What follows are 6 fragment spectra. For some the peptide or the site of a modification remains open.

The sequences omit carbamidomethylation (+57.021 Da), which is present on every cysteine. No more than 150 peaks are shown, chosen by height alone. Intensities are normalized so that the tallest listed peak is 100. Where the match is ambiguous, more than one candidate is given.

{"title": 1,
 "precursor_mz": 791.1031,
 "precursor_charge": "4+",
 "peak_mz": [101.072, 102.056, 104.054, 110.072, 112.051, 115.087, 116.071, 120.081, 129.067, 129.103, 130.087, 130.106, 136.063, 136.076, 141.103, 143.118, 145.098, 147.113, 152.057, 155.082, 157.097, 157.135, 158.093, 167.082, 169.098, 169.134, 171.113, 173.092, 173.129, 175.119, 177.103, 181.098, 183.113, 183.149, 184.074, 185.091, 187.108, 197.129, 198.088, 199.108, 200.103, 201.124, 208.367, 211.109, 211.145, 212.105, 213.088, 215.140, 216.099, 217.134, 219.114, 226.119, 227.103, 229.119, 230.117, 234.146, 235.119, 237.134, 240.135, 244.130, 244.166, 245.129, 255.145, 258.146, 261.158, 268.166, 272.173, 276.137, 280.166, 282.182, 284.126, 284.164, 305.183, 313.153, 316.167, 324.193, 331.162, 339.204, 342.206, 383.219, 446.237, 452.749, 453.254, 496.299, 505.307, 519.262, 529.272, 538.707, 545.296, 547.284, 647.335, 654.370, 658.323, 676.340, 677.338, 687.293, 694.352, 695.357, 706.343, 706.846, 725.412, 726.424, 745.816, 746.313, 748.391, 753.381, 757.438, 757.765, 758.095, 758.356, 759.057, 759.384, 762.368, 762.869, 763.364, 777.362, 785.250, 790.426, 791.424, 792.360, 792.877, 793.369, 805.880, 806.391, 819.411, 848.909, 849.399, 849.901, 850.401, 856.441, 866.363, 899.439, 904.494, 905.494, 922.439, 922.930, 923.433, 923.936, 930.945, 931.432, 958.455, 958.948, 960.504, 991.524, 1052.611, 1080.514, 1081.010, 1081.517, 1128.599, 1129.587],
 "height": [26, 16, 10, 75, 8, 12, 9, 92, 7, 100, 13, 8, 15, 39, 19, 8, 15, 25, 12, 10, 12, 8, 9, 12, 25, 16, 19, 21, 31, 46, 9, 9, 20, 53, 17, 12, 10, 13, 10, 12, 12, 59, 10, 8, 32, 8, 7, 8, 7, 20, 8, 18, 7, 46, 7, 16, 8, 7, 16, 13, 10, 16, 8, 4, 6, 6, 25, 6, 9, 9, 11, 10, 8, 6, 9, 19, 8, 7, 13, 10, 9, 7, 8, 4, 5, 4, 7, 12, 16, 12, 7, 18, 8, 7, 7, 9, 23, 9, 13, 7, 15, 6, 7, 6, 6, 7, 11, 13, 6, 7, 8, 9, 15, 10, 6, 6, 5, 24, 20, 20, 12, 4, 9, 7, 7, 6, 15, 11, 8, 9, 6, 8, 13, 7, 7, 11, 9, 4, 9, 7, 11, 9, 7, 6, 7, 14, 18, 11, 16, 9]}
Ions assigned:
175.119 y1
446.237 y4
762.368 y14++
805.880 y15++
849.399 y16++
922.930 y17++
958.455 y18++
1080.514 y20++
216.099 b2
313.153 b3
158.093 y1-NH3
245.129 y2-NH3
198.088 b2-H2O
101.072 a1
316.167 internal PFA
110.072 Imm-H
120.081 Imm-F
136.076 Imm-Y
762.869 y14++ iso1
763.364 y14++ iso2
849.901 y16++ iso1
850.401 y16++ iso2
923.433 y17++ iso1
923.936 y17++ iso2
1081.010 y20++ iso1
1081.517 y20++ iso2
Putative IDs:
* QSPS(ph)HANPTPFAFSSPAYQSSSNSRPSSR via the M+2 peak	0.40
* QS(ph)PSHANPTPFAFSSPAYQSSSNSRPSSR via the M+2 peak	0.30
* QSPSHANPT(ph)PFAFSSPAYQSSSNSRPSSR via the M+2 peak	0.15
* QSPS(ph)HAN(deam)PTPFAFSSPAYQSSSNSRPSSR via the M+1 peak	0.05

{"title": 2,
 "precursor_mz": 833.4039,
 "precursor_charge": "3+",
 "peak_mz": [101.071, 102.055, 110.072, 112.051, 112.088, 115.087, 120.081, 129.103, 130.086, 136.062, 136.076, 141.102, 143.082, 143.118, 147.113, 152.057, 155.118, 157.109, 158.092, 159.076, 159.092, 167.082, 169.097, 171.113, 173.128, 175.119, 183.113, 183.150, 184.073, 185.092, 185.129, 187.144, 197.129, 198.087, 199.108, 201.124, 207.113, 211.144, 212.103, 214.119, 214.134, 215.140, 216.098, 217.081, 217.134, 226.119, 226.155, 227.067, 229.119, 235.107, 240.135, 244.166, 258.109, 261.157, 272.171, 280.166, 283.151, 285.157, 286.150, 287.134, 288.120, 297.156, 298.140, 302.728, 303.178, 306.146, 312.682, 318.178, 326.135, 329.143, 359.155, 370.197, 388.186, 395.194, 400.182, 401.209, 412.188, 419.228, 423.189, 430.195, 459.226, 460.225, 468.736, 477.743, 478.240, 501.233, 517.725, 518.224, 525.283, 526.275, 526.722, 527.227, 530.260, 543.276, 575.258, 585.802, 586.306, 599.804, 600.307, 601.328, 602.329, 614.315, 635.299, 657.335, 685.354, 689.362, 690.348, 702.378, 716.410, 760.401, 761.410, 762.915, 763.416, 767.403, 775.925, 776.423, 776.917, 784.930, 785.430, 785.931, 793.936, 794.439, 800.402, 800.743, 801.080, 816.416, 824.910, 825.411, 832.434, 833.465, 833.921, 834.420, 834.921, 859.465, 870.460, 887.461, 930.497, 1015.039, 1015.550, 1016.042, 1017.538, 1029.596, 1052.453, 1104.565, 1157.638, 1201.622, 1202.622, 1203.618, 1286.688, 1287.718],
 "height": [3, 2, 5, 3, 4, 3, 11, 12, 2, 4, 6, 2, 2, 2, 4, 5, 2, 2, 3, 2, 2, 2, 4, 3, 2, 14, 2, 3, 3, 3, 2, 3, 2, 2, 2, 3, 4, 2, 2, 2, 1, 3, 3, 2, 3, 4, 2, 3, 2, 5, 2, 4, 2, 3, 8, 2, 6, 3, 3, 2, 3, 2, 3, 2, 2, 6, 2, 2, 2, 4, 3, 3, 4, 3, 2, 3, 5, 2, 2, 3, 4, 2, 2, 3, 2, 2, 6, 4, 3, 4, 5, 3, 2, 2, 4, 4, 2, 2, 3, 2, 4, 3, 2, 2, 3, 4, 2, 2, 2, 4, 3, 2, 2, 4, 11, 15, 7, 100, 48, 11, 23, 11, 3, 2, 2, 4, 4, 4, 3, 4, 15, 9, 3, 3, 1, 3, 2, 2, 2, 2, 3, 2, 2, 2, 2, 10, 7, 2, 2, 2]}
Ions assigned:
175.119 y1
303.178 y3
602.329 y6
689.362 y7
760.401 y8
859.465 y9
930.497 y10
1017.538 y11
1104.565 y12
1201.622 y13
157.109 b2++
1052.453 b8
575.258 b9++
158.092 y1-NH3
286.150 y3-NH3
312.682 b5-H3PO4++
370.197 b6-H3PO4++
477.743 b8-H3PO4++
517.725 b8-H2O++
526.275 b9-H3PO4++
599.804 b10-H3PO4++
800.402 p-H3PO4+++
102.055 Imm-E
112.088 Imm-R-NH3
120.081 Imm-F
478.240 b8-H3PO4++ iso1
518.224 b8-H2O++ iso1
600.307 b10-H3PO4++ iso1
761.410 y8 iso1
800.743 p-H3PO4+++ iso1
801.080 p-H3PO4+++ iso2
1202.622 y13 iso1
1203.618 y13 iso2
Putative IDs:
* RRET(ph)VDTNPFPSSAVASPTTAGR via the M+1 peak	0.85
* RRETVDT(ph)NPFPSSAVASPTTAGR via the M+1 peak	0.10
Localization is not certain.

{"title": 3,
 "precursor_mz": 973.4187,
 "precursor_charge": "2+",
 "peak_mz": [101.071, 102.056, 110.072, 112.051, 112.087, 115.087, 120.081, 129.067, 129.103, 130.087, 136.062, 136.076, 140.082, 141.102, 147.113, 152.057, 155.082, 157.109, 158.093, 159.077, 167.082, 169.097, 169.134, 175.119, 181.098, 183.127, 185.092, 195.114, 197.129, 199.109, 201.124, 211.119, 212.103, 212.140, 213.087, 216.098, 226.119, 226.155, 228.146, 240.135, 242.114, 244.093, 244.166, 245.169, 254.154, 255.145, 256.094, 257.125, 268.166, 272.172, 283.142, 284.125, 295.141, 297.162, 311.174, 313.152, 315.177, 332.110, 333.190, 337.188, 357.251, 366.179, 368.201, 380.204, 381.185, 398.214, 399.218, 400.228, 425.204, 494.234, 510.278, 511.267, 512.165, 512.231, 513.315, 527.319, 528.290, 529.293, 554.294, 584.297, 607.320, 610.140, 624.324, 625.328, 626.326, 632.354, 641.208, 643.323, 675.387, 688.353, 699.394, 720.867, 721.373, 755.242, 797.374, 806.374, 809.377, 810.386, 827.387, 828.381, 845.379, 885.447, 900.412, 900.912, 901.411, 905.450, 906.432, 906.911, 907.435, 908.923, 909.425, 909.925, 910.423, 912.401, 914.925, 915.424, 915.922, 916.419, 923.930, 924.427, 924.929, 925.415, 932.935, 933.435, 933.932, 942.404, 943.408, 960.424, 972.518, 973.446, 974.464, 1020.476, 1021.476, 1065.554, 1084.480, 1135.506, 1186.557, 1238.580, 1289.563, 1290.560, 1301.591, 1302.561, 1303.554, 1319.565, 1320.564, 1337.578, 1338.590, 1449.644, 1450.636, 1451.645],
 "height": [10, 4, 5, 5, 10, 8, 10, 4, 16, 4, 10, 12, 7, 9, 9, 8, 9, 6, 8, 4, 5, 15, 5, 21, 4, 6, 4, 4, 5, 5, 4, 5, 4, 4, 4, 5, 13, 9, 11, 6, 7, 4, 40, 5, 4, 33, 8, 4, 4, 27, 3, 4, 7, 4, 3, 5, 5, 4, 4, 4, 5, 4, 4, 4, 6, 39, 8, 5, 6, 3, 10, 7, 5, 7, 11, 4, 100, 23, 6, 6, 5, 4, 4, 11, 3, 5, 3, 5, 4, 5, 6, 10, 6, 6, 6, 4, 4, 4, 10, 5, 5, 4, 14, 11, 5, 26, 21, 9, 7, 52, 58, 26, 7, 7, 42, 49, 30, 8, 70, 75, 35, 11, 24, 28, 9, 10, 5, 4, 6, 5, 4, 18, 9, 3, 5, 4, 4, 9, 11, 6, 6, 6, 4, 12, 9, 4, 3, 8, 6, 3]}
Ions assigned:
175.119 y1
272.172 y2
400.228 y3
528.290 y4
643.323 y5
806.374 y6
905.450 y7
1020.476 y8
1135.506 y9
1449.644 y11
228.146 b2
315.177 b3
157.109 y1-H2O
158.093 y1-NH3
255.145 y2-NH3
510.278 y4-H2O
511.267 y4-NH3
211.119 b2-NH3
398.214 b4-H3PO4
584.297 b5-H3PO4
827.387 b7-H3PO4
942.404 b8-H3PO4
1319.565 b11-H3PO4
923.930 p-H3PO4++
159.077 internal AS
216.098 internal QD-CO
226.119 internal QP
244.093 internal QD
257.125 internal QQ
101.071 Imm-Q
112.087 Imm-R-NH3
136.076 Imm-Y
399.218 b4-H3PO4 iso1
529.293 y4 iso1
924.427 p-H3PO4++ iso1
924.929 p-H3PO4++ iso2
943.408 b8-H3PO4 iso1
1021.476 y8 iso1
1320.564 b11-H3PO4 iso1
1450.636 y11 iso1
1451.645 y11 iso2
Putative IDs:
* RAST(ph)WQDDVYDQQPR via the M+1 peak	0.80
* RAS(ph)TWQDDVYDQQPR via the M+1 peak	0.20
Localization is not certain.

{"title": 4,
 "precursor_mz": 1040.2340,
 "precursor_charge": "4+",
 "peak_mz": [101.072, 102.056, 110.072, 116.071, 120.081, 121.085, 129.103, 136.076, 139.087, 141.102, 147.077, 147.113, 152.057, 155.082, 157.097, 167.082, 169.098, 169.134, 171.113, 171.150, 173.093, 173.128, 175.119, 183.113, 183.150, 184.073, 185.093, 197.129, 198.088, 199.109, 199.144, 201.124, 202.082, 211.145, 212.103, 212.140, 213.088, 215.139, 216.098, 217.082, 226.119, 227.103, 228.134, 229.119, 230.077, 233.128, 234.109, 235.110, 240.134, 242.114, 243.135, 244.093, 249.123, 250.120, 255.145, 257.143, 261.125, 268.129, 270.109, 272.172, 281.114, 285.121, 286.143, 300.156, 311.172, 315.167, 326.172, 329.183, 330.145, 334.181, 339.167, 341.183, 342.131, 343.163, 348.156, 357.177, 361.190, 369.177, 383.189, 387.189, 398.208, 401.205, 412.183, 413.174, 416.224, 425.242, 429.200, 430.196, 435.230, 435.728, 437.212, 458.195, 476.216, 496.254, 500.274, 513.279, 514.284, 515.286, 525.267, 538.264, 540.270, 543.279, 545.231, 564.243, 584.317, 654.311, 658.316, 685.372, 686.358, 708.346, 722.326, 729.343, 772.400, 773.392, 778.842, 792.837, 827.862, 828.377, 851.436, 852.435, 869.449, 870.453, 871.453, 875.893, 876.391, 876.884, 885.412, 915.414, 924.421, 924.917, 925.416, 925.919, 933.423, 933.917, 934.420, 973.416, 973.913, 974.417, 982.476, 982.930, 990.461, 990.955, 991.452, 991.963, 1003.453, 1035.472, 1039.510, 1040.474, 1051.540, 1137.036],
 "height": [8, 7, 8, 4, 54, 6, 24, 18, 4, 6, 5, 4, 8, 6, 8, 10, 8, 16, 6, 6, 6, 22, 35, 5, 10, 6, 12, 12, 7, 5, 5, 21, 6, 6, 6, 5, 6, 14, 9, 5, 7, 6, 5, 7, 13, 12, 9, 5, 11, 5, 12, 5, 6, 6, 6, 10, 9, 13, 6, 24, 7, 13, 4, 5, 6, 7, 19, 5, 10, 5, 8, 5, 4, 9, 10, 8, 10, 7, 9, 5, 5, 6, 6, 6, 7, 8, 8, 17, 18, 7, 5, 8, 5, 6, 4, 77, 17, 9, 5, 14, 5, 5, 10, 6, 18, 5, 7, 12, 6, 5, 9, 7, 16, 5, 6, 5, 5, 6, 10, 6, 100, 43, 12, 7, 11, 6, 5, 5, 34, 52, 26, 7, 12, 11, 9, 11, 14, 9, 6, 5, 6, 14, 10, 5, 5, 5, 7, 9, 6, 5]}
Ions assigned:
175.119 y1
272.172 y2
416.224 y4
513.279 y5
257.143 y5++
584.317 y6
685.372 y7
772.400 y8
869.449 y9
435.230 y9++
201.124 b2
315.167 b3
430.196 b4
543.279 b5
255.145 y2-NH3
496.254 y5-NH3
334.181 y7-H2O++
851.436 y9-H2O
183.113 b2-H2O
412.183 b4-H2O
413.174 b4-NH3
525.267 b5-H2O
173.128 a2
515.286 a5
1035.472 p-H2O++++
141.102 internal AP-CO
155.082 internal PG
157.097 internal PS-CO
167.082 internal PS-H2O
169.098 internal AP
171.113 internal GI
173.093 internal TA
183.150 internal PI-CO
185.093 internal PS
198.088 internal SQ-H2O
202.082 internal ND-CO
211.145 internal PI
212.103 internal NP
216.098 internal SQ
226.119 internal APG
228.134 internal LN
229.119 internal DL
230.077 internal ND
233.128 internal PY-CO
235.110 internal AY
242.114 internal PGS
249.123 internal FT
261.125 internal PY
286.143 internal LDG
311.172 internal QSI-H2O
329.183 internal QSI
330.145 internal PYS-H2O
339.167 internal PGSP
343.163 internal LND
348.156 internal PYS
357.177 internal PSTA
476.216 internal PYSQ
101.072 Imm-Q
110.072 Imm-H
120.081 Imm-F
136.076 Imm-Y
121.085 Imm-F iso1
435.728 y9++ iso1
514.284 y5 iso1
852.435 y9-H2O iso1
870.453 y9 iso1
871.453 y9 iso2
Putative IDs:
* SLNDLDGGIGGFGFTGQHNPIAYNS(ph)PYSQSIPSTAPGSPR via the M+1 peak	0.35
* SLNDLDGGIGGFGFTGQHNPIAYNSPYSQS(ph)IPSTAPGSPR via the M+1 peak	0.20
* SLNDLDGGIGGFGFT(ph)GQHNPIAYNSPYSQSIPSTAPGSPR via the M+1 peak	0.10
* SLNDLDGGIGGFGFTGQHNPIAYNSPYS(ph)QSIPSTAPGSPR via the M+1 peak	0.10
* none of these	0.25
Localization is not certain.

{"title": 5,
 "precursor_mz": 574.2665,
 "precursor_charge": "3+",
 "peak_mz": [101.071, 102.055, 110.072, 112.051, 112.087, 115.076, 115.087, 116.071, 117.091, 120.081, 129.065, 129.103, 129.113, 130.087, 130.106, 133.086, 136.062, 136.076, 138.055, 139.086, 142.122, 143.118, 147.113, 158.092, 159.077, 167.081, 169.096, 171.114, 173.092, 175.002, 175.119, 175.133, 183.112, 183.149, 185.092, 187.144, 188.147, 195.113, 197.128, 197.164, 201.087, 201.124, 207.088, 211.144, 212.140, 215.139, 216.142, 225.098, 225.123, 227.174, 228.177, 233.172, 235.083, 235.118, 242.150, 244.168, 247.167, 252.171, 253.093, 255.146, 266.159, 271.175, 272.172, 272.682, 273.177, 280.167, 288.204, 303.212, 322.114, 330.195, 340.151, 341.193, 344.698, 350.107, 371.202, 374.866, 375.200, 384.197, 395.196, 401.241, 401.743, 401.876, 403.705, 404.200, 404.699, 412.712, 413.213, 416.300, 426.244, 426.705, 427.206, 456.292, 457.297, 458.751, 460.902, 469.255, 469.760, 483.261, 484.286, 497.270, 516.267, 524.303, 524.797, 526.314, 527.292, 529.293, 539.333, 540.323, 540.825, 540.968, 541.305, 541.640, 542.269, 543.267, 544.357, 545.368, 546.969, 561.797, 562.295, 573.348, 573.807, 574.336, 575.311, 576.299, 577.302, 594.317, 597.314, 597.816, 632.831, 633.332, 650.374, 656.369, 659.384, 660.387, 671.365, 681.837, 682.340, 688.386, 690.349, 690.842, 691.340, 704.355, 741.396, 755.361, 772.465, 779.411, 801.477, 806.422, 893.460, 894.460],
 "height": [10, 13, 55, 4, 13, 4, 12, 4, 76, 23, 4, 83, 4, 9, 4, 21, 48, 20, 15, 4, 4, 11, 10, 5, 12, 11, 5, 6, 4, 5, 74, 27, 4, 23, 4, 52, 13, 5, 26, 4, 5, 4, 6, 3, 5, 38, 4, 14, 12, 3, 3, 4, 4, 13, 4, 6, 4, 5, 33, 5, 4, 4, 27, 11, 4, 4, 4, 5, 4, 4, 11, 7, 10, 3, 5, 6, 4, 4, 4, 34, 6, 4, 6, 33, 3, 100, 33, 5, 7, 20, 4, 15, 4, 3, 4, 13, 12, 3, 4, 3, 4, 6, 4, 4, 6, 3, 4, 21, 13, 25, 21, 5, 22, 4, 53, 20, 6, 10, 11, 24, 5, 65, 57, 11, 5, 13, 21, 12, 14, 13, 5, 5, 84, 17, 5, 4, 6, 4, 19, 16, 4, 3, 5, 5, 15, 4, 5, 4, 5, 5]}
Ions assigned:
175.119 y1
272.172 y2
688.386 y5
344.698 y5++
801.477 y6
401.241 y6++
458.751 y7++
158.092 y1-NH3
255.146 y2-NH3
671.365 y5-NH3
561.797 y9-H3PO4++
597.314 y10-H3PO4++
632.831 y11-H3PO4++
690.349 y12-H3PO4++
225.123 b2-H2O
340.151 b3-H2O
102.055 a1
215.139 a2
110.072 Imm-H
112.087 Imm-R-NH3
129.113 Imm-R
136.076 Imm-Y
216.142 a2 iso1
273.177 y2 iso1
401.743 y6++ iso1
562.295 y9-H3PO4++ iso1
597.816 y10-H3PO4++ iso1
633.332 y11-H3PO4++ iso1
Putative IDs:
* ELDAAS(ph)HDLPYRPR via the M+1 peak	0.99

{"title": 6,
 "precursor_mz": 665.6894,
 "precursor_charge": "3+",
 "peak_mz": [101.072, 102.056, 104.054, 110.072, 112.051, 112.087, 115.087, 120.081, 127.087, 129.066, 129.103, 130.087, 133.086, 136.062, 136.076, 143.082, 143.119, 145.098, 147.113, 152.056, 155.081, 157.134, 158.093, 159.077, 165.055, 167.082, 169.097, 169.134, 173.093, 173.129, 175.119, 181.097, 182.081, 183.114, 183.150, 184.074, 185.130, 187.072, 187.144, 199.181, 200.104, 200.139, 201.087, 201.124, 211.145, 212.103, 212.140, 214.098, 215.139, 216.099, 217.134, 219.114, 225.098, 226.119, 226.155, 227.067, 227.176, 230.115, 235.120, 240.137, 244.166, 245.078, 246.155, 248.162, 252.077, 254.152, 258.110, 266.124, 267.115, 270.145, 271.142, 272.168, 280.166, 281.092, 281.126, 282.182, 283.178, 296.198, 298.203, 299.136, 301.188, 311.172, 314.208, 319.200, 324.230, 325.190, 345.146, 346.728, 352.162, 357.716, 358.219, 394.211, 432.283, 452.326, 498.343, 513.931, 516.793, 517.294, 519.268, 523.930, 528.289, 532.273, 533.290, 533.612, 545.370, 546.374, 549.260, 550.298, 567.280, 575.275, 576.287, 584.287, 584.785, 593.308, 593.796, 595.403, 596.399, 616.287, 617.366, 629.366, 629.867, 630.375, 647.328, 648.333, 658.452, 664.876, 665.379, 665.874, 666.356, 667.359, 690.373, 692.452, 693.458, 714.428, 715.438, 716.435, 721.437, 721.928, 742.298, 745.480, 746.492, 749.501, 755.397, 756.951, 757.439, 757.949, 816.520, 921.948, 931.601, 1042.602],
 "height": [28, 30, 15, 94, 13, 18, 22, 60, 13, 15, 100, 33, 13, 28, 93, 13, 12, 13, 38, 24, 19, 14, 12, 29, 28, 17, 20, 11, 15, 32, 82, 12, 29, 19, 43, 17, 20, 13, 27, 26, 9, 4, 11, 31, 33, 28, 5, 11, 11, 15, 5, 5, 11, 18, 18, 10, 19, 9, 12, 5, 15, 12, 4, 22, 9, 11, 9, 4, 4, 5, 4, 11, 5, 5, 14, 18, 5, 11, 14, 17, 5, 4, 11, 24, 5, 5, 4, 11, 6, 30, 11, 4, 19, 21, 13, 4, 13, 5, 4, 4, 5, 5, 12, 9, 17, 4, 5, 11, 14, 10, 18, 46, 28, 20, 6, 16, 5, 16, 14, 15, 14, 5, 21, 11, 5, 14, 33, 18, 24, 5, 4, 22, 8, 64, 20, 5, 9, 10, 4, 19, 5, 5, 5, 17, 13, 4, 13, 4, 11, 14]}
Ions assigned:
175.119 y1
714.428 y7
357.716 y7++
1042.602 y11
227.176 b2
314.208 b3
158.093 y1-NH3
200.139 y3-NH3++
272.168 y5-NH3++
296.198 b3-H2O
199.181 a2
101.072 Imm-Q
104.054 Imm-M
112.087 Imm-R-NH3
358.219 y7++ iso1
715.438 y7 iso1
716.435 y7 iso2
Putative IDs:
* ILSLS(ph)QMVSGALPGGSIKR via the M+1 peak	0.55
* ILS(ph)LSQMVSGALPGGSIKR via the M+1 peak	0.10
* ILSLSQMVS(ph)GALPGGSIKR via the M+1 peak	0.05
* none of these	0.30
Localization is not certain.

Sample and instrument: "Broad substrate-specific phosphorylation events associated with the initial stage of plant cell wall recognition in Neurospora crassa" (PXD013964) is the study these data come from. Source species: Neurospora crassa. Proteins were subjected to digestion with trypsin. MS instrument: Q Exactive.